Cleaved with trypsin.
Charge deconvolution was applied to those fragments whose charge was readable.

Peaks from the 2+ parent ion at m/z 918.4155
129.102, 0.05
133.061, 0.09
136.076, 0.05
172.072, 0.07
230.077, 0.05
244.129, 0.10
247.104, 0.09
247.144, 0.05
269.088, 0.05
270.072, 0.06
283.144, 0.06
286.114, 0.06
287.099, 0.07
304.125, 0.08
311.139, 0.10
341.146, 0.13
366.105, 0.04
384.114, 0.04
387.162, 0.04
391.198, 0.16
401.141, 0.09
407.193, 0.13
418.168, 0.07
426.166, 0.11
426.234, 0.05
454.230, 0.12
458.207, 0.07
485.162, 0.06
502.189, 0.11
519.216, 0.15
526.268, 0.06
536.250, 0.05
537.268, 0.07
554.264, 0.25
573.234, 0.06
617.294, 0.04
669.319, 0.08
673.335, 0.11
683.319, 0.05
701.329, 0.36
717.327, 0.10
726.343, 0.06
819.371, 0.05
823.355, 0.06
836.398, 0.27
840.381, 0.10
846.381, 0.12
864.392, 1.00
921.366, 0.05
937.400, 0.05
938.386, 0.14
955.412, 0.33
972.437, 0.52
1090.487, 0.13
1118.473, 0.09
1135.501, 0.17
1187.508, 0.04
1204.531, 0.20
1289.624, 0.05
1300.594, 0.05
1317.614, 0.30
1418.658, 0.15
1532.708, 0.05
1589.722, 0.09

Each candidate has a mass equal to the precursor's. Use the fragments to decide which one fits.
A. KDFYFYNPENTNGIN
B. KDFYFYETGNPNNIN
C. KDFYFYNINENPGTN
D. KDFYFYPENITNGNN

D, i.e. KDFYFYPENITNGNN. The matched b and y ions number 9 for A, 8 for B, 8 for C and 18 for D.

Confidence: 0.99
Peak annotations:
133.061 y1
136.076 imm(Y)
172.072 NG internal
230.077 y2-NH3
244.129 b2
247.104 y2
283.144 FY-CO internal
286.114 y3-H2O
287.099 y3-NH3
304.125 y3
311.139 FY internal
341.146 PEN internal
387.162 TNGN internal
391.198 b3
401.141 y4-NH3
418.168 y4
426.166 DFY internal
454.230 PENI internal
458.207 FYF internal
502.189 y5-NH3
519.216 y5
526.268 a4
536.250 b4-H2O
554.264 b4
573.234 DFYF internal
669.319 PENITN internal
673.335 a5
683.319 b5-H2O
701.329 b5
836.398 a6
846.381 b6-H2O
864.392 b6
955.412 y9-NH3
972.437 y9
1090.487 b8
1118.473 y10-NH3
1135.501 y10
1187.508 b9-NH3
1204.531 b9
1289.624 a10
1300.594 b10-NH3
1317.614 b10
1418.658 b11
1532.708 b12
1589.722 b13